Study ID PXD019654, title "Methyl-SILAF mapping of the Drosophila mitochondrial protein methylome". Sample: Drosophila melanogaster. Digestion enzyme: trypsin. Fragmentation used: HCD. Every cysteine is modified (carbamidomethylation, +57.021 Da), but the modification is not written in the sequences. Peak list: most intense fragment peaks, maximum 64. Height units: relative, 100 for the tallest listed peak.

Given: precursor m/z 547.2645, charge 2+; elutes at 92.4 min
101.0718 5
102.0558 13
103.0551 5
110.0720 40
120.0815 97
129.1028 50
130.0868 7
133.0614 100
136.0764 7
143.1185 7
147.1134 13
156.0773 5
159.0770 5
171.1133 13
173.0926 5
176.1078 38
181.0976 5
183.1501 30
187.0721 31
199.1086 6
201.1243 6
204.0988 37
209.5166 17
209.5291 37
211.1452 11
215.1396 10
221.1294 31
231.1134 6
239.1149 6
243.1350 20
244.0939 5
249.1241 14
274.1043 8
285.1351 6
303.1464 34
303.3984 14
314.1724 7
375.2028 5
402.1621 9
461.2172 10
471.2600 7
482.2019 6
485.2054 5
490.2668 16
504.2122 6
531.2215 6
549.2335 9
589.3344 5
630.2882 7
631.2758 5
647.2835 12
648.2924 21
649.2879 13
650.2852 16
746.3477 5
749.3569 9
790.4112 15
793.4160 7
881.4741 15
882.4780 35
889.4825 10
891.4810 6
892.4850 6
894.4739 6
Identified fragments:
mz,ion
133.0614,y1
204.0988,y2
159.0770,b2
274.1043,b3
402.1621,b4
549.2335,b5
187.0721,y2-NH3
531.2215,b5-H2O
630.2882,b6-H2O
631.2758,b6-NH3
314.1724,internal LEA
375.2028,internal QFV
101.0718,Q immonium
102.0558,E immonium
120.0815,F immonium
Possible sequences:
- TGDQFVLEAN [99%]
PTMs: none; Calculated mass: 1092.5088 Da; Error: +5.2 ppm; Backbone bonds with an ion: 6 of 9; Termini: one end was not made by the enzyme